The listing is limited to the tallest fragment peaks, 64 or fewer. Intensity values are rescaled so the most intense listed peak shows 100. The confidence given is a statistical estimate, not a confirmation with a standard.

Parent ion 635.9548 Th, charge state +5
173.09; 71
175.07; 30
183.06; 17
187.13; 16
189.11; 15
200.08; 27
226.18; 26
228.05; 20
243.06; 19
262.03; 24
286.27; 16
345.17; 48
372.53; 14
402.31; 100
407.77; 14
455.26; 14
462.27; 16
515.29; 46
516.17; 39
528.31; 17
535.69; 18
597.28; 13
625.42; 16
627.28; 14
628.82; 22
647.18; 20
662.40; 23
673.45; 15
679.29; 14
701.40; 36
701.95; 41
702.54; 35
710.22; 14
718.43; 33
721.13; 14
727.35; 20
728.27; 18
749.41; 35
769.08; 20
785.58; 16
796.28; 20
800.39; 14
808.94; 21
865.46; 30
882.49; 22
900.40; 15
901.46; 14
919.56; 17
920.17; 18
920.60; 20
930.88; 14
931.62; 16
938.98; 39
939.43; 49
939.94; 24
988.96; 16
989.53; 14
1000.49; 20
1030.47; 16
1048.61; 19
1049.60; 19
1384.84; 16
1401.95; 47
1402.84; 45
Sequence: TASTDLKQLNQVNFTLPKKEGLSFLGGLR
Assignment confidence: near certain
Modifications: none
Molecular formula: C142H235N39O43
Calculated monoisotopic mass: 3174.7401 Da
Explained intensity: 41%
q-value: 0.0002
Observed mass: 3174.738 Da
Order not fixed by the main ion series: T1-A2, S3-Q11, T15-L16, P17-K18, G21-L22, G27-L28
Fragment annotation: [(175.07, "y1+"), (345.17, "y3+"), (402.31, "y4+"), (515.29, "y5+"), (662.40, "y6+"), (749.41, "y7+"), (919.56, "y9+"), (1048.61, "y10+"), (1401.95, "y13+"), (701.40, "y13++"), (808.94, "y15++"), (882.49, "y16++"), (938.98, "y17++"), (988.96, "y18++"), (173.09, "b2+"), (1000.49, "b18++"), (710.22, "b19+++"), (1402.84, "y13+ isotope")]

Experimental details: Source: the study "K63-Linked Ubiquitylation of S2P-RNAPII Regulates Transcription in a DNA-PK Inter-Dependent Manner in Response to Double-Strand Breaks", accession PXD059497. Sample source (organism): Homo sapiens. Experimental condition: strain: U2OS; material: cell lysate immunoprecipitate; treatment: neocarzinostatin; time: 2 h; antibody: S2P-RNAPII; extract: immunoprecipitation, on-bead digestion. Proteolysis was carried out with trypsin. Instrument = Orbitrap Fusion Lumos; fragmentation = HCD. Fragments were measured at unit resolution, so match them within 0.5 m/z.